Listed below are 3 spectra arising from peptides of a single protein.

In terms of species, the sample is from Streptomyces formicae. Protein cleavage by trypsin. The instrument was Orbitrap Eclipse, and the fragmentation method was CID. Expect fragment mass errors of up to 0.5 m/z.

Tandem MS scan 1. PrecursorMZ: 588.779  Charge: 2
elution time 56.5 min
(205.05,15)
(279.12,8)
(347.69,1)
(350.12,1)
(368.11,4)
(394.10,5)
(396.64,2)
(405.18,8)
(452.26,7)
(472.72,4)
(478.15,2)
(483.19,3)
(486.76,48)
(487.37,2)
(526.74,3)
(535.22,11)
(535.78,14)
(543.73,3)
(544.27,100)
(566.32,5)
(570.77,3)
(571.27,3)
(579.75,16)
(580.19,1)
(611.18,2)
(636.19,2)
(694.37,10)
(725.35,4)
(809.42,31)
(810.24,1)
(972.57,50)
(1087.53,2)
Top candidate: (tmtpro)-FNQDYDA
P(correct): 99%
What each peak is: y2 205.05 | y3-18 350.12 | y3 368.11 | b1 452.26 | y4 483.19 | b2 566.32 | parent-18(2+) 579.75 | b3 694.37 | y6 725.35 | b4 809.42 | b4 iso1 810.24 | b5 972.57 | b6 1087.53

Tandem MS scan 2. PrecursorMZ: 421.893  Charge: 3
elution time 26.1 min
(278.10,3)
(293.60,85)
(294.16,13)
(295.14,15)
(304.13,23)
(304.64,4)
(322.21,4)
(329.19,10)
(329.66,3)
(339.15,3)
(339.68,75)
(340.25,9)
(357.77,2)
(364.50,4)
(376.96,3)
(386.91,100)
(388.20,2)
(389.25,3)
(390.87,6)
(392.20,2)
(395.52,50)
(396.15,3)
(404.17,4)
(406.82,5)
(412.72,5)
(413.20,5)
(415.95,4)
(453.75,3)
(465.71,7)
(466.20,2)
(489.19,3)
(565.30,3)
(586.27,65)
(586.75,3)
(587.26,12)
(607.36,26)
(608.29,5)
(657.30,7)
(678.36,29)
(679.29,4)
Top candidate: (tmtpro)-SSQAPDQAR
P(correct): 95%
What each peak is: y5(2+) 293.60 | b3(2+) 304.13 | y6(2+) 329.19 | b4(2+) 339.68 | b1 392.20 | y4 489.19 | y5 586.27 | b3 607.36 | b3 iso1 608.29 | y6 657.30 | b4 678.36 | b4 iso1 679.29

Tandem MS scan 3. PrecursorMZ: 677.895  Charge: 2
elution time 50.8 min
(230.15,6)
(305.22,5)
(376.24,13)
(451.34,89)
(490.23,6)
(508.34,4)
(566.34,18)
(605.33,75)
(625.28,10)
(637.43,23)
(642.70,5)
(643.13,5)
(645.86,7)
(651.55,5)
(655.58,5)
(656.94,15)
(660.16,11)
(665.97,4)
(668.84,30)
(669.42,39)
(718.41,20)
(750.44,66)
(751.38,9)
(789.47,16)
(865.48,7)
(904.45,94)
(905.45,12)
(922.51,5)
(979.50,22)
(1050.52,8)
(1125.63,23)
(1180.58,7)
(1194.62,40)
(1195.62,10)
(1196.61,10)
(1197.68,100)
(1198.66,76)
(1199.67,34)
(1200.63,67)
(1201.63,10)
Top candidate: (tmtpro)-ANDLADK(tmtpro)
P(correct): 99%
What each peak is: b1 376.24 | y1 451.34 | y2 566.34 | b3 605.33 | y3 637.43 | parent-18(2+) 668.84 | b4 718.41 | y4 750.44 | y4 iso1 751.38 | b5 789.47 | y5 865.48 | b6 904.45 | b6 iso1 905.45 | y6 979.50

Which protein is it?
CsbD-like domain-containing protein (KY5_3369, A0A291QA62).

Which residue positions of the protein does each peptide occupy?
ANDLADK (11-17), SSQAPDQAR (44-52), FNQDYDA (62-68).

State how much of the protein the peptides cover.
Residue count: 23 covered of 68 total (34%).